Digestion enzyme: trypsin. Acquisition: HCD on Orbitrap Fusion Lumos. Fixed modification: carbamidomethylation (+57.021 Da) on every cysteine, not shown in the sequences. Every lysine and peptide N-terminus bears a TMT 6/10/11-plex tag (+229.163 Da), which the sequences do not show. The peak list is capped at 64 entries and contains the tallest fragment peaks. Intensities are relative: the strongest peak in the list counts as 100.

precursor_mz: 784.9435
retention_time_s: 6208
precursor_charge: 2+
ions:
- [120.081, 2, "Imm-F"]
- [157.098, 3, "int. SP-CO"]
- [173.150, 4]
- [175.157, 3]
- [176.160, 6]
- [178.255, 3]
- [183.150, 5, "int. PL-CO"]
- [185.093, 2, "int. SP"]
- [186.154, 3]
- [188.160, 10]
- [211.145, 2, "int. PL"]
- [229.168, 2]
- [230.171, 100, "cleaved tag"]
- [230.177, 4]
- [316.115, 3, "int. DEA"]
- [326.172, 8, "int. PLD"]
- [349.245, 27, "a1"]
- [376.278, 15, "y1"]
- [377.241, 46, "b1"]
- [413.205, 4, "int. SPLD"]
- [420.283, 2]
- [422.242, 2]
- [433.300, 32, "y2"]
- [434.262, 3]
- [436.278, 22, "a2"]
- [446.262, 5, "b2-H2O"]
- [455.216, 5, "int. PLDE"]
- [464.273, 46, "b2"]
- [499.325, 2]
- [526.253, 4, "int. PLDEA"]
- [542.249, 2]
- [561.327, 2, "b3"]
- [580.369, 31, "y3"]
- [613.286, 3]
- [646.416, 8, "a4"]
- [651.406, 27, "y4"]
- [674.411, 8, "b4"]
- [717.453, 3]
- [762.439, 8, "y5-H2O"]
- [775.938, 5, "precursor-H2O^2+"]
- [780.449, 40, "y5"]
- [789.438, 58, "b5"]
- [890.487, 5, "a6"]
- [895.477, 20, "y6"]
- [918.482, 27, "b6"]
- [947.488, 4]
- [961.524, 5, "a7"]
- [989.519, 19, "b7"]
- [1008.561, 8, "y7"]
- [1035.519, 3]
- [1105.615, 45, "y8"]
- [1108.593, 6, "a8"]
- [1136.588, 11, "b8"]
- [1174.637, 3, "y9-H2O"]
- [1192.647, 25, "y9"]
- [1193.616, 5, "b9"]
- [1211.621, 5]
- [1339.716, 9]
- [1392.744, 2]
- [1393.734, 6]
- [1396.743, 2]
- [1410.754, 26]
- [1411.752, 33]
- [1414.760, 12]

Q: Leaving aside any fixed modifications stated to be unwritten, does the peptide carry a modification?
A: Nope.

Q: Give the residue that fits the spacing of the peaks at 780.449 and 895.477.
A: Delta = 115.028; match: aspartate (D) (residue mass 115.027).

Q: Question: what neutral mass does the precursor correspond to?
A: Applying (m/z − 1.00728) × 2 yields 1567.872 Da.

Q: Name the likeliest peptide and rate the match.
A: FSPLDEAFGK
Assignment confidence: almost certain

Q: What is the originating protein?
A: Radical sam protein, putative (Dhaf_4340, B8FUS5), residues 228 to 237.

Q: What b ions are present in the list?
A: b1, b2, b3, b4, b5, b6, b7, b8 and b9.

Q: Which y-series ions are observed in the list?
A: y1, y2, y3, y4, y5, y6, y7, y8 and y9.